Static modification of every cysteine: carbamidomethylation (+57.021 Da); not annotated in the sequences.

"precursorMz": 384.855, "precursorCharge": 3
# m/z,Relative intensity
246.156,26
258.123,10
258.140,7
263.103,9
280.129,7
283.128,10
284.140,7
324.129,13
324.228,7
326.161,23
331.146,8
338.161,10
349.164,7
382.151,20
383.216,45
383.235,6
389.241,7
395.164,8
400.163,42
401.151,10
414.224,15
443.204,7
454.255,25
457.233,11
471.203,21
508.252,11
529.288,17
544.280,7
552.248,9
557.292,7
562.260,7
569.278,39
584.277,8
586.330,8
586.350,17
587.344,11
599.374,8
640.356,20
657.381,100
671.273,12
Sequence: HFDALDAHAR
ID confidence: 0.99
Also possible: -
Molecular formula: C50H73N17O15
Monoisotopic mass: 1151.5472 Da
Share of listed intensity explained: 42%
Bonds covered: 7 of 9
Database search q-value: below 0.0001
Source protein: Triphosphate tunnel metalloenzyme family protein (CCNA_03637, A0A0H3CDM4)
Residues: 401-410
Protein's organism: Caulobacter vibrioides
Neutral mass: 1151.543 Da
Order not fixed by the main ion series: F2-D3, A9-R10
Ion assignments: 383.216 -> y3; 400.163 -> b3; 569.278 -> y5; 246.156 -> y2; 454.255 -> y4; 471.203 -> b4; 382.151 -> b3-H2O; 324.129 -> int(DAH); 508.252 -> y9^2; 552.248 -> y5-NH3; 584.277 -> b5; 443.204 -> a4

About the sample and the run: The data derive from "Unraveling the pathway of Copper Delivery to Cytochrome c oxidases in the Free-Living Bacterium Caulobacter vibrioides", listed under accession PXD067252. Sample origin: Caulobacter vibrioides NA1000. Experimental condition: strain: NA1000; material: whole cells. Protease used: trypsin. For these measurements the instrument was timsTOF Pro.